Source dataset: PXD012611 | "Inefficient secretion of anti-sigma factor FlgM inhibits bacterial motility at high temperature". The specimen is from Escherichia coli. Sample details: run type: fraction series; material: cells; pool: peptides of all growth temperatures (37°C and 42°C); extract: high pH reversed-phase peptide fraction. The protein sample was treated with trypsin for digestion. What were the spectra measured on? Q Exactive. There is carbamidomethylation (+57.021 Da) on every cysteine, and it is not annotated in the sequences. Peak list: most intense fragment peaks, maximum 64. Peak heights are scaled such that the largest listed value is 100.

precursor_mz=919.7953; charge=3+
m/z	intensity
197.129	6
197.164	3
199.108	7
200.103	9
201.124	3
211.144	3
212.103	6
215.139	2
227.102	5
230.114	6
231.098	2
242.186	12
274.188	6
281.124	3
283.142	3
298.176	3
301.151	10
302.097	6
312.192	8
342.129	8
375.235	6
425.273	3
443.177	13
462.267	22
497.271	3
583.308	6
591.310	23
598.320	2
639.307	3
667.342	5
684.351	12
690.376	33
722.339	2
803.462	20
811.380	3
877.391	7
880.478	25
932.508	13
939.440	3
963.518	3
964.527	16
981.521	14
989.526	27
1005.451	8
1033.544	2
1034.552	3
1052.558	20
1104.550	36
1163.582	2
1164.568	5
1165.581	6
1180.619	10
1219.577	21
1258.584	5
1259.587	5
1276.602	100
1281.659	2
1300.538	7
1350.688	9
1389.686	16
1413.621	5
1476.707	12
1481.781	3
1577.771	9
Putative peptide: KLPEDTPVTAQTSIGDN[Deamidated]GEIVESTVR, 0.99
PTMs: deamidation on N17
Molecular formula: C116H193N31O46
Theoretical neutral mass: 2756.3716 Da
Error: -2.7 ppm
Explained intensity: 85%
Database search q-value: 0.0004
Protein match: Glucans biosynthesis protein G (mdoG, P67556)
Position in protein: 438-463
Protein's organism: Escherichia coli
Neutral mass: 2756.364 Da
Residues whose order the peaks leave open: K1-L2, P3-D5, P7-V8, V25-R26
Annotation: int. PV (197.129) | int. TP (199.108) | int. AQ (200.103) | int. VT (201.124) | int. LP (211.144) | int. QT-18 (212.103) | int. PE (227.102) | int. QT (230.114) | b2 (242.186) | y2 (274.188) | int. TAQ-18 (283.142) | int. TPV (298.176) | int. TAQ (301.151) | int. N[Deamidated]GE (302.097) | int. PED (342.129) | y3 (375.235) | int. PEDT (443.177) | y4 (462.267) | int. PVTAQ (497.271) | b5 (583.308) | y5 (591.310) | int. PVTAQT (598.320) | b6 (684.351) | y6 (690.376) | y7 (803.462) | b8 (880.478) | y8 (932.508) | b9-18 (963.518) | b9 (981.521) | y9 (989.526) | b10-18 (1034.552) | b10 (1052.558) | y10 (1104.550) | b11-17 (1163.582) | b11 (1180.619) | y11 (1219.577) | y12-17 (1259.587) | y12 (1276.602) | b12 (1281.659) | b13-18 (1350.688) | y13 (1389.686) | y14 (1476.707) | b14 (1481.781) | y15 (1577.771)